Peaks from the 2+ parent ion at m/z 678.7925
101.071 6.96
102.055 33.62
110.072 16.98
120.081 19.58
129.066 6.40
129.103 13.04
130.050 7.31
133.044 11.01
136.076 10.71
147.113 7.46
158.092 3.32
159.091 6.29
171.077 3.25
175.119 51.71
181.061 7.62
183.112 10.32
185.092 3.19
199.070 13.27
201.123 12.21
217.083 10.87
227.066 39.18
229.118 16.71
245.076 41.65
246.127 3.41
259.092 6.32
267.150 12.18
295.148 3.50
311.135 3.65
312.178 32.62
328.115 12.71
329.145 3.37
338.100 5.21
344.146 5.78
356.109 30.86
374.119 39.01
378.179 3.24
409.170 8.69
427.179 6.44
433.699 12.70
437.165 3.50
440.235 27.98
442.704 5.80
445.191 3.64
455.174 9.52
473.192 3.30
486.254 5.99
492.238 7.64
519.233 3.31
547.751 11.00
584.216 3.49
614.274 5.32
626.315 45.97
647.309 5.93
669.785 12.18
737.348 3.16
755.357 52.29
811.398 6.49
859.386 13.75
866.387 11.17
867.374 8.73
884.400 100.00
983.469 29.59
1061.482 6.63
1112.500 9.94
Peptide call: EDEVEEWQHR (99%)
Formula: C57H81N17O22
Calculated monoisotopic mass: 1355.5742 Da
Precursor mass error: -2.8 ppm
Matched intensity: 76%
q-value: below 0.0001
Source protein: Ezrin (EZR, P15311)
Neutral mass: 1355.570 Da
Residues whose order the peaks leave open: none
Ion assignments: 884.400: y6, 755.357: y5, 175.119: y1, 626.315: y4, 245.076: b2, 227.066: b2-H2O, 374.119: b3, 102.055: a1, 312.178: y2, 356.109: b3-H2O, 983.469: y7, 440.235: y3, 110.072: immonium H, 229.118: int(EV), 433.699: y6-H2O(2+), 201.123: int(EV-CO), 669.785: parent-H2O(2+), 866.387: y6-H2O, 547.751: y8-H2O(2+), 217.083: a2, 455.174: b4-H2O, 867.374: y6-NH3, 492.238: y7(2+), 101.071: immonium Q, 259.092: int(EE), 159.091: immonium W, 442.704: y6(2+), 344.146: int(DEV), 614.274: y9(2+), 445.191: a4, 295.148: y2-NH3, 584.216: b5-H2O, 158.092: y1-NH3, 473.192: b4, 378.179: y5(2+), 737.348: y5-H2O

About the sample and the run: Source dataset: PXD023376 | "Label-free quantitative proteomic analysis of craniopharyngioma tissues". This sample is of Homo sapiens origin. Sample conditions: material: tumor tissue; clinical group: papillary craniopharyngioma. The proteins underwent trypsin digestion. Instrument used: Q Exactive Plus. Fragmentation used: HCD.